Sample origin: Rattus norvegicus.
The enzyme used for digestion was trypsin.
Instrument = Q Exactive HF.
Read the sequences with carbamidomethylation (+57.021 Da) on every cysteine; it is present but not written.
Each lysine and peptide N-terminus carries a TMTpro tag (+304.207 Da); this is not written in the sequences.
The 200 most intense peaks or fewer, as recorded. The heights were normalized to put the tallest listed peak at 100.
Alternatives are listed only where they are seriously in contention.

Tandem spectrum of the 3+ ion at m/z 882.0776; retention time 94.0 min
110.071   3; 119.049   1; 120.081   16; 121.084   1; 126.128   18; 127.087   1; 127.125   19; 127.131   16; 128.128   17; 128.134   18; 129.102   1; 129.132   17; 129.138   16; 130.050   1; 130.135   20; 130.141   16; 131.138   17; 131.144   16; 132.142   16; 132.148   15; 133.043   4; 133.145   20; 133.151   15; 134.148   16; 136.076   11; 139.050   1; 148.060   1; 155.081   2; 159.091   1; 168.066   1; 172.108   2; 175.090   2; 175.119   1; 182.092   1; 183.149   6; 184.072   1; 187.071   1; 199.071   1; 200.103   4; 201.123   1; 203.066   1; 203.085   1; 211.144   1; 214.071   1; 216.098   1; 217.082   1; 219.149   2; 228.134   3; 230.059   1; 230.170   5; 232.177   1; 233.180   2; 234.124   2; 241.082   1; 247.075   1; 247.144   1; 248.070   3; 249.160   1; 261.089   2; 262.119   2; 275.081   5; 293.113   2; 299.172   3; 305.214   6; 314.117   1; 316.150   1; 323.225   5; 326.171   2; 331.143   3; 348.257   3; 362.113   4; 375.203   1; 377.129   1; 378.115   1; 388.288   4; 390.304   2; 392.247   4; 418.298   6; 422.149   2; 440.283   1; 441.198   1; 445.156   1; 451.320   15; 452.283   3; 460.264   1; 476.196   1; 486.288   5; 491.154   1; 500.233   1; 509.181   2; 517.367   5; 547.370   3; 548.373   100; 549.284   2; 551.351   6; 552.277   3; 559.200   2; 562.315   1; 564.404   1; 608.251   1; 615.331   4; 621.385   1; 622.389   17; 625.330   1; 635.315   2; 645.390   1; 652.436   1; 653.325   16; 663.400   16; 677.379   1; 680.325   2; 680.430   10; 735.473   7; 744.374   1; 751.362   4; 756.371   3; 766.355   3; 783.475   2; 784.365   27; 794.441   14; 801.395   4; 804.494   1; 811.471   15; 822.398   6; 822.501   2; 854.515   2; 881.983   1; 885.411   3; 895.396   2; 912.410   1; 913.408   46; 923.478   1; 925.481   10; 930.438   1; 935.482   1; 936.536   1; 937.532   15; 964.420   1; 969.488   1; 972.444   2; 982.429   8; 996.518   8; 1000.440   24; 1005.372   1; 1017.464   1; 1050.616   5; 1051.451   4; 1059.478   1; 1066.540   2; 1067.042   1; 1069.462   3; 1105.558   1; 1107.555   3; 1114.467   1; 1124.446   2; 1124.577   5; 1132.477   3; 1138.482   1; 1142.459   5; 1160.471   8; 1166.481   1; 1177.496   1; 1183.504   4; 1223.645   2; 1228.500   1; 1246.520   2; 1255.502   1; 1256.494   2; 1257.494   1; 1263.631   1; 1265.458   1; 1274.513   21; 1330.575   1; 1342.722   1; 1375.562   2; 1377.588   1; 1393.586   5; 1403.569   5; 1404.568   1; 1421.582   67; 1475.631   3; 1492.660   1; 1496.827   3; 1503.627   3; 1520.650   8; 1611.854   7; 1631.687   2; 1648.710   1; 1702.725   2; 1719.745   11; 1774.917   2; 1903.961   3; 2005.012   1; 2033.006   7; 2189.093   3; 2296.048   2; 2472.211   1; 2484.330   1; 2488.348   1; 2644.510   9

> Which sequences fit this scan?
SCTMESCNFVQAMMDPK
Conf.: near certain

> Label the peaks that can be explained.
- 451.320: y1
- 548.373: y2
- 663.400: y3
- 794.441: y4
- 925.481: y5
- 996.518: y6
- 1124.577: y7
- 1223.645: y8
- 392.247: b1
- 552.277: b2
- 653.325: b3
- 784.365: b4
- 913.408: b5
- 1000.440: b6
- 1160.471: b7
- 1274.513: b8
- 1421.582: b9
- 1520.650: b10
- 1648.710: b11
- 1719.745: b12
- 645.390: y3-H2O
- 1107.555: y7-NH3
- 635.315: b3-H2O
- 766.355: b4-H2O
- 895.396: b5-H2O
- 982.429: b6-H2O
- 1142.459: b7-H2O
- 1256.494: b8-H2O
- 1403.569: b9-H2O
- 1503.627: b10-NH3
- 1631.687: b11-NH3
- 1702.725: b12-NH3
- 625.330: a3
- 756.371: a4
- 885.411: a5
- 972.444: a6
- 1132.477: a7
- 1246.520: a8
- 1393.586: a9
- 1492.660: a10
- 172.108: internal QA-CO
- 175.090: internal AM-CO
- 199.071: internal ES-H2O
- 200.103: internal QA
- 203.085: internal AM
- 217.082: internal ES
- 219.149: internal FV-CO
- 228.134: internal VQ
- 230.059: internal SC-H2O
- 234.124: internal NF-CO
- 247.075: internal MD
- 247.144: internal FV
- 248.070: internal SC
- 261.089: internal ME
- 262.119: internal NF
- 275.081: internal CN
- 299.172: internal VQA
- 331.143: internal QAM
- 362.113: internal SCN
- 375.203: internal FVQ
- 378.115: internal MMD
- 422.149: internal CNF
- 491.154: internal ESCN
- 509.181: internal SCNF
- 120.081: immonium F
- 133.043: immonium C(cam)
- 305.214: whole tag
- 126.128: reporter
- 127.125: reporter
- 127.131: reporter
- 128.128: reporter
- 128.134: reporter
- 129.132: reporter
- 129.138: reporter
- 130.135: reporter
- 130.141: reporter
- 131.138: reporter
- 131.144: reporter
- 132.142: reporter
- 132.148: reporter
- 133.145: reporter
- 133.151: reporter
- 134.148: reporter
- 121.084: immonium F isotope
- 1257.494: b8-H2O isotope
- 1404.568: b9-H2O isotope

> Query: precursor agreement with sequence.
Error -0.4 ppm vs. calculated m/z 882.0780.